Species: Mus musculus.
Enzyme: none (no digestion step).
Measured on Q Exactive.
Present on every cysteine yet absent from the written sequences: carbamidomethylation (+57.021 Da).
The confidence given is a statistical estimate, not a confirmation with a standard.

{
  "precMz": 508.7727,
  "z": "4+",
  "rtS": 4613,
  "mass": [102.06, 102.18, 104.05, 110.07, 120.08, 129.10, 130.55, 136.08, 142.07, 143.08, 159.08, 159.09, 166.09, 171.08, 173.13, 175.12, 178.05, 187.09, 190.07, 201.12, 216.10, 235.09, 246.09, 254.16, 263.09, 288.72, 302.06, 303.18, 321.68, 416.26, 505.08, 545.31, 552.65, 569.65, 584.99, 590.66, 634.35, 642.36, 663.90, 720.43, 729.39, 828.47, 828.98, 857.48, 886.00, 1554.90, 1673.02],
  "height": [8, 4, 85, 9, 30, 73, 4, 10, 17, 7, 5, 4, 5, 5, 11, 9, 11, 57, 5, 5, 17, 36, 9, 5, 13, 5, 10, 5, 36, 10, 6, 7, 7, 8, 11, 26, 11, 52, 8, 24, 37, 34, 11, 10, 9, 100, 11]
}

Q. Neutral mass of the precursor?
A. Neutral mass: 2031.062 Da; formula: (m/z − 1.00728) × 4.

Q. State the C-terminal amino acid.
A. Arginine, symbol R.

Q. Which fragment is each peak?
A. 175.12 y1, 303.18 y2, 416.26 y3, 545.31 y4, 642.36 y5, 321.68 y5 2+, 729.39 y6, 857.48 y7, 663.90 y11 2+, 720.43 y12 2+, 1554.90 y13, 828.47 y14 2+, 552.65 y14 3+, 590.66 y15 3+, 634.35 y16 3+, 263.09 b2, 235.09 a2, 173.13 LS-CO internal, 201.12 LS internal, 216.10 NT internal, 246.09 MN internal, 102.06 immonium E, 104.05 immonium M

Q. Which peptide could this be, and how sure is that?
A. MMNTDLSRILKSPEIQR, 0.99

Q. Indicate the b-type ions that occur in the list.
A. b2.

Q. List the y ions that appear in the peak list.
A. y1, y2, y3, y4, y5, y6, y7, y11, y12, y13, y14, y15 and y16.

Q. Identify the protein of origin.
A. Large ribosomal subunit protein uL4 (Rpl4, Q9D8E6), residues 284 to 300.